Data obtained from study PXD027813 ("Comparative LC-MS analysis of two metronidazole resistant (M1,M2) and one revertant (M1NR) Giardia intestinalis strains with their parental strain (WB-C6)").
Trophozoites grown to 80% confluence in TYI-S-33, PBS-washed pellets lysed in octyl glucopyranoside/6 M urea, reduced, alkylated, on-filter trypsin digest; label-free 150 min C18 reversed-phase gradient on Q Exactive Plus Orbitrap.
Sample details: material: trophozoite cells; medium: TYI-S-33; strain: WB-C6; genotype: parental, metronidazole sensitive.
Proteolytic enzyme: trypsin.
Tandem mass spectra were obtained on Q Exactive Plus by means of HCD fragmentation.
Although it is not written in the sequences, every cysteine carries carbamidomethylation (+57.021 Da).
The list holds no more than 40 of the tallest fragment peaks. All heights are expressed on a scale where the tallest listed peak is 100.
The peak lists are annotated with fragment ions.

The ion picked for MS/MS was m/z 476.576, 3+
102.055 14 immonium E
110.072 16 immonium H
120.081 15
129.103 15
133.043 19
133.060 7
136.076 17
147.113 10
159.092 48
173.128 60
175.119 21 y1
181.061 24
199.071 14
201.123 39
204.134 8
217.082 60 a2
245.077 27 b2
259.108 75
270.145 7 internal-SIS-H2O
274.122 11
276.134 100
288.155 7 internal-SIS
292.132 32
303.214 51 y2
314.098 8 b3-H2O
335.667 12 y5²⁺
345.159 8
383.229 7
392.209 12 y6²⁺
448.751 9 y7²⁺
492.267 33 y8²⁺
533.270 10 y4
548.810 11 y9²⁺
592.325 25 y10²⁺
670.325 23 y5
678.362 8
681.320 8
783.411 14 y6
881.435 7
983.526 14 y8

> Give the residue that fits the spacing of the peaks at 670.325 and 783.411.
The peaks are 113.086 apart, matching leucine or isoleucine (L/I) with residue mass 113.084.

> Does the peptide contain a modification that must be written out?
The answer is no.

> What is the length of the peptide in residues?
Number of residues: 12.

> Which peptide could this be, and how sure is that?
* DESISLLHDDKR | high

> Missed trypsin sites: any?
The enzyme failed to cut after K11, giving a count of 1.